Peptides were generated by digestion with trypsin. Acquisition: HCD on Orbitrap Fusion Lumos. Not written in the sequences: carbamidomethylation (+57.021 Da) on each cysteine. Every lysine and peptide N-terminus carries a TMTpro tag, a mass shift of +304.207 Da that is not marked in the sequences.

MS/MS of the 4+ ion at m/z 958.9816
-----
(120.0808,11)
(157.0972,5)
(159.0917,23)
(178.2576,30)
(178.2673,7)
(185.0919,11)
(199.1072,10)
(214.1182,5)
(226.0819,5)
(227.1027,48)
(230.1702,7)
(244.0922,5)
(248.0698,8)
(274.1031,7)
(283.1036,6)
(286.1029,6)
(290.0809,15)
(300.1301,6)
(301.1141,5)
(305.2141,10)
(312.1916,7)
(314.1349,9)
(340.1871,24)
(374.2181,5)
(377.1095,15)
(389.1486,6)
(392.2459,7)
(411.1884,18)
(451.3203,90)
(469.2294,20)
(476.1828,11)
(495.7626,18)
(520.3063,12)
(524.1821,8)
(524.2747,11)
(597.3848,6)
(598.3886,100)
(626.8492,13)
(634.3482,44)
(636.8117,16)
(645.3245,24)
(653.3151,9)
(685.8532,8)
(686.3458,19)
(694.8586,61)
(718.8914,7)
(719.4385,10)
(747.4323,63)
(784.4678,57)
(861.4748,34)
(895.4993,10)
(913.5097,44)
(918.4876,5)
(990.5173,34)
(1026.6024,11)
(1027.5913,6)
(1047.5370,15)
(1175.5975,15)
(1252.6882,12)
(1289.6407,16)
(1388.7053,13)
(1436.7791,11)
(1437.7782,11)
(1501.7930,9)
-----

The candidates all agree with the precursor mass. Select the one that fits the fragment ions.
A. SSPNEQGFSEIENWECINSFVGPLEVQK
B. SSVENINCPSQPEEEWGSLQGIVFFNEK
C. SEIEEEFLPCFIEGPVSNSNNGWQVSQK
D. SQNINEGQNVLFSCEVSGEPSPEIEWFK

Option D. b and y ions with a match: 2 for A, 2 for B, 2 for C and 20 for D.

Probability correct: 99%
Fragment annotation: 598.3886: y2; 451.3203: y1; 747.4323: b4; 784.4678: y3; 227.1027: internal EP; 913.5097: y4; 634.3482: b3; 861.4748: b5; 990.5173: b6; 340.1871: internal PEI; 159.0917: imm(W); 469.2294: internal PEIE; 411.1884: internal EPSP; 1289.6407: b9; 1175.5975: b8; 377.1095: internal SCE; 290.0809: internal CE; 1047.5370: b7; 1388.7053: b10; 626.8492: y7^2; 1252.6882: y7; 520.3063: b2; 120.0808: imm(F); 1437.7782: y9+i; 185.0919: internal PS; 1026.6024: y5; 1436.7791: y9; 524.2747: internal PSPEI; 476.1828: internal SCEV; 305.2141: tag ion; 199.1072: internal EP-CO; 719.4385: a4; 895.4993: y4-H2O; 653.3151: internal PSPEIE; 1501.7930: b11; 314.1349: internal EPS; 248.0698: internal SC; 524.1821: internal FSCE; 718.8914: y9^2; 392.2459: b1; 274.1031: internal SGE; 300.1301: internal GQN; 389.1486: internal CEV; 283.1036: internal NEG-H2O; 301.1141: internal NEG; 157.0972: internal PS-CO; 244.0922: internal NE; 226.0819: internal NE-H2O; 214.1182: internal NV